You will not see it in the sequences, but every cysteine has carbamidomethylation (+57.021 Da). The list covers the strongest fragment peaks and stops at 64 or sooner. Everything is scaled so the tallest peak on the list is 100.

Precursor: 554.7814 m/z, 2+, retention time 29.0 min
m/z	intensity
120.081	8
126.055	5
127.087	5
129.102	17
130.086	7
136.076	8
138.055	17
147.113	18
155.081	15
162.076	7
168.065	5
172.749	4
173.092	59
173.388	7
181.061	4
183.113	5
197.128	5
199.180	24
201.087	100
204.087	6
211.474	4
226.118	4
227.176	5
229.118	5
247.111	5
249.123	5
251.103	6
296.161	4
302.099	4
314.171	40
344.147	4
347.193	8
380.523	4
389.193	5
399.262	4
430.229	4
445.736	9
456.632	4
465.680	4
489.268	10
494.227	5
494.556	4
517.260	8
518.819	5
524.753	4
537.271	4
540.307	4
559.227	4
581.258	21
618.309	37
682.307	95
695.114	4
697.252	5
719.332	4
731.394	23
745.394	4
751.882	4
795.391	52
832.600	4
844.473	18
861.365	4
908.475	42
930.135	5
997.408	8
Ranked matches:
* AELITSM(+15.99)AEK: near certain
Molecular formula: C46H81N11O18S
Precursor error: +0.1 ppm
Bond coverage: 7 of 9
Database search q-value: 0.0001
Residues the ladder does not order: A1-E2, A8-E9
Labelled peaks: 201.09 -> b2+ | 682.31 -> y6+ | 173.09 -> a2+ | 795.39 -> y7+ | 908.48 -> y8+ | 314.17 -> b3+ | 618.31 -> y6-CH4SO+ | 199.18 -> int(LI-CO) | 731.39 -> y7-CH4SO+ | 581.26 -> y5+ | 844.47 -> y8-CH4SO+ | 147.11 -> y1+ | 129.10 -> y1-H2O+ | 445.74 -> y8-H2O++ | 347.19 -> y3+ | 517.26 -> y5-CH4SO+ | 130.09 -> y1-NH3+ | 494.23 -> y4+ | 389.19 -> y7-H2O++ | 227.18 -> int(LI) | 296.16 -> b3-H2O+ | 430.23 -> y4-CH4SO+

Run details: The enzyme used for digestion was trypsin. Spectra from Orbitrap Fusion, fragmentation method HCD.